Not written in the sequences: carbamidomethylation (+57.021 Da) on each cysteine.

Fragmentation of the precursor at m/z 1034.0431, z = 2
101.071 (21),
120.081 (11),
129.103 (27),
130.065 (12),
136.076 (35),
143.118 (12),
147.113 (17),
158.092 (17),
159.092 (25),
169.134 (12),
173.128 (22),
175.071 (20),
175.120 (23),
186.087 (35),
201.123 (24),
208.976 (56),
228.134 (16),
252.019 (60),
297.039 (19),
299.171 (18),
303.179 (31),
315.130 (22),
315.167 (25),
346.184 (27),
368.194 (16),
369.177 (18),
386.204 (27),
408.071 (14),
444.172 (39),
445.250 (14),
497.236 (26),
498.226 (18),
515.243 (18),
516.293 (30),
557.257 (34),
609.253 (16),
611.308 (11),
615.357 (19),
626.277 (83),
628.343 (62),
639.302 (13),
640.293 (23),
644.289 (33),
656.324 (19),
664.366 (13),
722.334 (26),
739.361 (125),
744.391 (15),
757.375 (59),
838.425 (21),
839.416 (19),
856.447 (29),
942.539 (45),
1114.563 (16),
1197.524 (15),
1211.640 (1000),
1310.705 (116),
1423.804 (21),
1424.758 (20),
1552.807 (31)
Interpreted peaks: y1 at 175.120, y3 at 346.184, y4 at 445.250, y5 at 516.293, y6 at 615.357, y7 at 744.391, y9 at 942.539, y12 at 1211.640, y13 at 1310.705, y14 at 1423.804, b2 at 201.123, b3 at 315.167, b4 at 386.204, b5 at 515.243, b6 at 644.289, b7 at 757.375, b8 at 856.447, y1-NH3 at 158.092, b4-H2O at 368.194, b4-NH3 at 369.177, b5-H2O at 497.236, b5-NH3 at 498.226, b6-H2O at 626.277, b7-H2O at 739.361, b8-H2O at 838.425, b8-NH3 at 839.416, a2 at 173.128, internal NA at 186.087, internal AVG at 228.134, internal NAE at 315.130, internal NAEE at 444.172
Top hit: TVNAEELVPGDVVEVAVGNR
Reliability: 0.99
Alternative assignments: none found
Modifications: none
Formula: C88H147N25O32
Calculated monoisotopic mass: 2066.0644 Da
Error: +3.5 ppm
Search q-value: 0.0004
Protein: Probable calcium-transporting ATPase (TBA1, P35315)
Protein positions: 140-159
Species: Trypanosoma brucei
Precursor neutral mass: 2066.072 Da
Stretches of unproven order: T1-V2, P9-D11, G18-N19

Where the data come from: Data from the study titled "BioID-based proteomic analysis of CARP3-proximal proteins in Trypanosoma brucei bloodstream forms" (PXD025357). Derived from Trypanosoma brucei. Recorded for this sample: material: cells; time: bloodstream form. Cleaved with trypsin. Data were collected on Q Exactive. Processing: isotope clusters collapsed and converted to charge 1; other peaks left as measured.